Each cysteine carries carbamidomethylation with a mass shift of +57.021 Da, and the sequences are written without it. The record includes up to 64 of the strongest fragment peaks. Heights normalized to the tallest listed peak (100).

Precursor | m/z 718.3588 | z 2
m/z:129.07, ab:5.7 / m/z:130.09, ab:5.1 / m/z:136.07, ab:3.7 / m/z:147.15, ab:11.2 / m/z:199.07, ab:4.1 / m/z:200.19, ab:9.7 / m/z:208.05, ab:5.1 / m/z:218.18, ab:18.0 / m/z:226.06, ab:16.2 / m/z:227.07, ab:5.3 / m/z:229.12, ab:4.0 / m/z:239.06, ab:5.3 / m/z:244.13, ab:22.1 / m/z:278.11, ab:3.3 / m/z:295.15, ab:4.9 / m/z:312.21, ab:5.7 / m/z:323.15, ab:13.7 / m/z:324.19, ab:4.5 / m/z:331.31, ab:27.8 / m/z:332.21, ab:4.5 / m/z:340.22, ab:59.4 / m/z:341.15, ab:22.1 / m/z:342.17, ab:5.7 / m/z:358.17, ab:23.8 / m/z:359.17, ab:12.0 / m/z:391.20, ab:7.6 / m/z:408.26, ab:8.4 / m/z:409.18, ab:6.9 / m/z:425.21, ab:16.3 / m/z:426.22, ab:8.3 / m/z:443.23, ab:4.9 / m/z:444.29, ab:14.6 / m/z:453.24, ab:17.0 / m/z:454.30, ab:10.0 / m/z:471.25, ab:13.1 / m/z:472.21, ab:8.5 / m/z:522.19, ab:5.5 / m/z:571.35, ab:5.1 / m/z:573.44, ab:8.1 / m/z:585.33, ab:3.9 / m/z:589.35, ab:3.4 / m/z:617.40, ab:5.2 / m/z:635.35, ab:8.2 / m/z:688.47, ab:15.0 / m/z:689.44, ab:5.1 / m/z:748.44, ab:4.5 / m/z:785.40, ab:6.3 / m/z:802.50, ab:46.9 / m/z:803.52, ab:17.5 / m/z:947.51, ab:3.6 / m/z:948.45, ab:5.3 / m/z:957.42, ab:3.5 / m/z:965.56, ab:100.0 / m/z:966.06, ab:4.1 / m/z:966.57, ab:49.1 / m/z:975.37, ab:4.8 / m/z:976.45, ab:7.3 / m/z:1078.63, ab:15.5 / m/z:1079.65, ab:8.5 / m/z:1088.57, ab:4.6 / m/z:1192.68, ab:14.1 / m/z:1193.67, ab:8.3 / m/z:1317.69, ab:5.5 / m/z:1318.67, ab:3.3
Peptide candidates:
* ENNLYNDEILAK | almost certain
Modified residues: none
Molecular formula: C62H98N16O23
Error: +2.8 ppm
Share of listed intensity explained: 66%
Backbone bonds with an ion: 10 of 11
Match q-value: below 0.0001
Organism: Nitrosopumilus maritimus
Residues whose order the peaks leave open: E1-N2
Peak assignments: 129.07 -> y1-H2O; 136.07 -> imm. Y; 147.15 -> y1; 200.19 -> y2-H2O; 218.18 -> y2; 226.06 -> b2-H2O; 244.13 -> b2; 331.31 -> y3; 340.22 -> b3-H2O; 358.17 -> b3; 443.23 -> a4; 444.29 -> y4; 453.24 -> b4-H2O; 471.25 -> b4; 573.44 -> y5; 617.40 -> b5-NH3; 688.47 -> y6; 689.44 -> y6 iso1; 748.44 -> b6; 785.40 -> y7-NH3; 802.50 -> y7; 803.52 -> y7 iso1; 947.51 -> y8-H2O; 948.45 -> y8-NH3; 965.56 -> y8; 975.37 -> b8-NH3; 1078.63 -> y9; 1079.65 -> y9 iso1; 1088.57 -> b9-NH3; 1192.68 -> y10; 1193.67 -> y10 iso1

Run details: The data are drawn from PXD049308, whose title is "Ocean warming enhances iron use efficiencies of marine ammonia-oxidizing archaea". Organism: Nitrosopumilus maritimus SCM1. Conditions of this sample: strain: SCM1; material: whole cells; medium: trace metal clean medium with 1 mM ammonia. enzyme=trypsin. The mass spectrometer used for acquisition was Orbitrap Fusion. Fragment tolerance: 0.5 m/z.